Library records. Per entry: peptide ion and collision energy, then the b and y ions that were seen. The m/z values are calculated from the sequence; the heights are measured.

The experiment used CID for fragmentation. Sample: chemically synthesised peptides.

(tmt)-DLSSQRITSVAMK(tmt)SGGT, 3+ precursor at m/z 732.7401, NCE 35
345.197 29 b1+
440.742 1 y7++
458.281 29 b2+
515.298 3 b7++
545.313 16 b3+
565.822 4 b8++
609.338 15 b9++
632.345 10 b4+
640.858 6 y11++
658.872 24 b10++
678.398 24 y5+
694.391 18 b11++
718.908 18 y12++
759.911 7 b12++
760.404 16 b5+
782.938 4 y13++
809.439 24 y6+
826.454 10 y14++
869.970 28 y15++
880.476 40 y7+
916.505 3 b6+
926.512 100 y16++
938.540 3 b13++
979.544 10 y8+
982.056 3 b14++
1010.567 15 b15++
1029.589 1 b7+
1039.077 3 b16++
1066.576 13 y9+
1130.637 3 b8+
1167.624 12 y10+
1217.669 1 b9+
1280.708 9 y11+
1316.737 4 b10+
1387.774 3 b11+
1518.815 3 b12+

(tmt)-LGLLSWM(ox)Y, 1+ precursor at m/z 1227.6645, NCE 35
343.254 2 b1+
400.276 3 b2+
513.360 22 b3+
515.196 3 y3+
602.228 2 y4+
626.444 50 b4+
713.476 36 b5+
715.312 3 y5+
828.396 6 y6+
885.417 4 y7+
899.555 66 b6+
1046.591 100 b7+

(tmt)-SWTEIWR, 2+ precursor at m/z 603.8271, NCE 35
175.119 7 y1+
317.202 11 b1+
361.198 5 y2+
474.282 53 y3+
503.282 11 b2+
704.373 13 y5+
733.372 100 b4+
846.456 79 b5+
890.452 20 y6+
1032.535 21 b6+

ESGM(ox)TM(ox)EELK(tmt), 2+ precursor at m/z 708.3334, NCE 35
274.103 1 b3+
376.276 100 y1+
421.139 4 b4+
447.744 2 y5++
489.360 49 y2+
498.268 8 y6++
522.186 5 b5+
571.785 6 y7++
600.296 27 y8++
618.402 31 y3+
669.222 8 b6+
747.445 35 y4+
798.264 4 b7+
894.480 21 y5+
927.307 6 b8+
995.528 29 y6+
1040.391 19 b9+

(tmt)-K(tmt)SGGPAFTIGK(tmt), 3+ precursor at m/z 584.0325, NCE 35
188.642 1 y1++
273.694 2 y3++
324.218 2 y4++
337.734 1 b2++
366.244 7 b3++
376.276 18 y1+
394.755 13 b4++
433.297 76 y2+
443.282 7 b5++
478.800 51 b6++
481.797 4 y7++
510.308 8 y8++
538.819 15 y9++
546.381 38 y3+
552.334 100 b7++
587.428 1 b1+
602.858 87 b8++
647.429 40 y4+
659.400 33 b9++
674.460 4 b2+
687.911 12 b10++
788.503 21 b4+
794.497 17 y5+
865.534 6 y6+
956.593 4 b6+
962.587 4 y7+
1019.609 2 y8+
1103.661 3 b7+
1163.662 2 y10+

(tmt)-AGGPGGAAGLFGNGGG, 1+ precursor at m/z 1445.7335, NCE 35
415.250 6 b3+
508.215 1 y6+
512.303 3 b4+
569.324 16 b5+
621.299 2 y7+
626.346 32 b6+
678.321 2 y8+
697.383 60 b7+
749.358 4 y9+
768.420 59 b8+
820.395 1 y10+
825.442 69 b9+
877.416 2 y11+
934.438 1 y12+
938.526 100 b10+
1031.490 30 y13+
1085.594 85 b11+
1088.512 13 y14+
1142.616 26 b12+
1145.533 22 y15+
1256.658 88 b13+
1313.680 28 b14+
1370.701 34 b15+

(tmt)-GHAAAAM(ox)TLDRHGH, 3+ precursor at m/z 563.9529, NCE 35
213.098 14 y2+
248.147 10 b3++
253.633 14 y4++
283.666 19 b4++
319.185 24 b5++
350.157 5 y3+
354.703 29 b6++
418.212 10 y7++
424.251 10 b2+
428.221 14 b7++
478.745 10 b8++
491.730 10 y8++
495.288 19 b3+
506.258 19 y4+
527.248 24 y9++
592.800 19 b10++
621.285 19 y5+
637.362 14 b5+
670.851 24 b11++
708.399 14 b6+
734.369 14 y6+
739.380 24 b12++
767.891 100 b13++
835.417 14 y7+
1184.593 5 b10+

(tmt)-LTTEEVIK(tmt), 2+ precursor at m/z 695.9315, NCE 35
343.254 41 b1+
359.239 2 y4++
376.276 72 y1+
444.302 23 b2+
489.360 55 y2+
545.350 17 b3+
588.428 49 y3+
674.392 96 b4+
717.471 48 y4+
803.435 71 b5+
846.513 29 y5+
902.503 71 b6+
947.561 47 y6+
1015.587 63 b7+
1048.609 100 y7+

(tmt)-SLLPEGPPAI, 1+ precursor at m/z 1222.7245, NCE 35
397.245 12 y4+
430.286 29 b2+
454.266 8 y5+
543.370 100 b3+
640.423 4 b4+
680.361 88 y7+
769.466 82 b5+
793.445 16 y8+
826.487 85 b6+
906.529 4 y9+
923.540 15 b7+
1020.593 3 b8+
1091.630 44 b9+

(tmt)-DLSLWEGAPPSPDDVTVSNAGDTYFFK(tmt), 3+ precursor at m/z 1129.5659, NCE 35
376.276 6 y1+
458.281 1 b2+
523.344 5 y2+
545.313 2 b3+
589.308 2 y8++
658.397 3 b4+
670.413 8 y3+
689.846 3 y10++
739.380 2 y11++
789.904 2 y12++
833.476 7 y4+
839.438 2 y13++
844.477 4 b5+
934.524 9 y5+
973.519 7 b6+
1002.991 12 y16++
1030.541 8 b7+
1046.507 5 y17++
1049.551 5 y6+
1095.034 7 y18++
1101.578 89 b8+
1106.572 15 y7+
1143.560 100 y19++
1177.609 4 y8+
1179.079 5 y20++
1198.631 3 b9+
1207.589 11 y21++
1272.111 4 y22++
1291.652 4 y9+
1295.683 2 b10+
1365.150 5 y23++
1378.684 11 y10+
1382.715 6 b11+
1477.752 3 y11+
1479.768 2 b12+
1578.800 3 y12+
1808.890 1 b15+

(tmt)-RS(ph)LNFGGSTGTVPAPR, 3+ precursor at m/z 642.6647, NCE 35
270.169 2 y5++
272.172 6 y2+
277.138 4 b2++
320.692 1 y6++
333.681 1 b3++
343.209 9 y3+
349.203 1 y7++
386.271 8 b1+
390.702 19 b4++
399.727 3 y8++
440.262 29 y4+
443.243 6 y9++
464.236 20 b5++
471.754 11 y10++
492.747 15 b6++
500.265 18 y11++
521.258 20 b7++
539.330 12 y5+
553.270 7 b2+
564.774 12 b8++
573.799 13 y12++
615.297 58 b9++
630.820 100 y13++
666.354 10 b3+
687.362 9 y14++
694.332 12 b11++
697.399 21 y7+
743.866 10 b12++
770.861 7 y15++
780.397 6 b4+
792.393 7 b13++
798.447 22 y8+
827.911 13 b14++
876.438 28 b15++
885.479 72 y9+
927.465 2 b5+
942.500 16 y10+
984.487 2 b6+
999.522 12 y11+
1128.540 10 b8+
1146.590 5 y12+
1260.633 1 y13+
1373.717 1 y14+